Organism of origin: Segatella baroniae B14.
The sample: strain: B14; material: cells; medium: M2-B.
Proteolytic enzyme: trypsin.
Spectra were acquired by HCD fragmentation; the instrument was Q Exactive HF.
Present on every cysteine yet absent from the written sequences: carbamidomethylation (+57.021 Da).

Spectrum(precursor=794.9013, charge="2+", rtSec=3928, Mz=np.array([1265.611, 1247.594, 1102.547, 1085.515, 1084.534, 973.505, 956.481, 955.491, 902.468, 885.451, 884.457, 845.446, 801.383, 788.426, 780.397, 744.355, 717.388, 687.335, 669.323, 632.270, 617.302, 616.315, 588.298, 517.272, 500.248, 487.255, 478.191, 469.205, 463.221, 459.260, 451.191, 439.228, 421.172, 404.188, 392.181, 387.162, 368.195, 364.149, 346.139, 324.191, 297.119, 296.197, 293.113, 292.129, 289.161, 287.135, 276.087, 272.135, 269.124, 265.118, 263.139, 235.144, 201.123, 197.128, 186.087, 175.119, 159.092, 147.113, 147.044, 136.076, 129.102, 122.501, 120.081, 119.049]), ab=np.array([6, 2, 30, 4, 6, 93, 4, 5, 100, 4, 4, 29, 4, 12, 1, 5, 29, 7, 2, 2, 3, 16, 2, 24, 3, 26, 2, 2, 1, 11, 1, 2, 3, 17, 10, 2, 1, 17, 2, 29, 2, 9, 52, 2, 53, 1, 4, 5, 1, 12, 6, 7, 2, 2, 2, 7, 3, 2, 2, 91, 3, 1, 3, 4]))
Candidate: (-17.03)-QLVYEAGGATVIDNR [99%]
Modified residues: cyclisation to pyroglutamate on the N-terminus
Molecular formula: C69H109N19O24
Calculated mass: 1587.7893 Da
Precursor mass error: -0.8 ppm
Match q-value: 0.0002
Neutral mass: 1587.788 Da
Order not fixed by the main ion series: Q1-V3, T10-V11
Fragment assignments:
136.076: imm Y
175.119: y1
186.087: int. AGG
197.128: a2
201.123: int. TV
235.144: int. VY-CO
263.139: int. VY
265.118: int. YE-CO
272.135: y2-NH3
287.135: int. GGAT
289.161: y2
293.113: int. YE
296.197: a3
324.191: b3
346.139: int. YEA-H2O
364.149: int. YEA
387.162: y3-NH3
392.181: int. VYE
404.188: y3
421.172: int. YEAG
459.260: a4
463.221: int. VYEA
487.255: b4
500.248: y4-NH3
517.272: y4
669.323: b6-H2O
687.335: b6
717.388: y6
744.355: b7
788.426: y7
801.383: b8
845.446: y8
884.457: y9-H2O
902.468: y9
955.491: y10-H2O
956.481: y10-NH3
973.505: y10
1084.534: y11-H2O
1085.515: y11-NH3
1102.547: y11
1247.594: y12-H2O
1265.611: y12